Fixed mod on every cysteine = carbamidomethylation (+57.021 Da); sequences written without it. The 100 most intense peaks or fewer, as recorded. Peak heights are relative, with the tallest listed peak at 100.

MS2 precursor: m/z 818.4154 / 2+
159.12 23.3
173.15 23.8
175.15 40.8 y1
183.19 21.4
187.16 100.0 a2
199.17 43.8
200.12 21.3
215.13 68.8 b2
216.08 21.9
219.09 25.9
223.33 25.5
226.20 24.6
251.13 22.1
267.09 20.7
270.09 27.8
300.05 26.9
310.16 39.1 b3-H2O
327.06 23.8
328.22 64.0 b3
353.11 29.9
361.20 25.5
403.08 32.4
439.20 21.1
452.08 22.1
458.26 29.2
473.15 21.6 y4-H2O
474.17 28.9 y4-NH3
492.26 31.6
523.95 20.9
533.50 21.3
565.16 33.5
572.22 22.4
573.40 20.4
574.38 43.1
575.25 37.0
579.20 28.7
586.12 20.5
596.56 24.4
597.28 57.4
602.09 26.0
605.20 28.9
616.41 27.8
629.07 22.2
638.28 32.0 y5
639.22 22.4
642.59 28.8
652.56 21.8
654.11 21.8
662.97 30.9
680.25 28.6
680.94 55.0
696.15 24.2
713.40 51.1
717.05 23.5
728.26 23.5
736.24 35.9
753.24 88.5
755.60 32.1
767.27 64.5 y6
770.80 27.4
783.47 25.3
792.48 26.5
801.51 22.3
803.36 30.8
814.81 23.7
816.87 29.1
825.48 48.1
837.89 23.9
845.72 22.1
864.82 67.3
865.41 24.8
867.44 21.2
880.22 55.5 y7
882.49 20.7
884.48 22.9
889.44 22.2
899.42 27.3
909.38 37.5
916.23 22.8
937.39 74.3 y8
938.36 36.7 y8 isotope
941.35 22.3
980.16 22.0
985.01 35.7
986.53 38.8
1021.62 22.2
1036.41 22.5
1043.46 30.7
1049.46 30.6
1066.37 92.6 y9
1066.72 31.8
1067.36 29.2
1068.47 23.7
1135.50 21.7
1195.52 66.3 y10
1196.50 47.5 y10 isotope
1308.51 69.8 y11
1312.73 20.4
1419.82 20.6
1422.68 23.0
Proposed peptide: TILLEEGLEFNSDR
Match probability: 0.99
Competing matches: -
Modified residues: none
Chemical formula: C71H114N18O26
Bonds covered: 9 of 13
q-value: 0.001
From protein: Argininosuccinate lyase (argH, Q118A3)
Location: 346-359
Species: Trichodesmium erythraeum
Termini: one end was not made by the enzyme
Residues whose order the peaks leave open: T1-I2, F10-D13

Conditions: The material is from Trichodesmium erythraeum IMS101. Experimental condition: strain: IMS101. Digestion of the proteins employed trypsin. Run on Orbitrap Fusion. Low-resolution MS/MS; allow 0.5 m/z on fragment masses.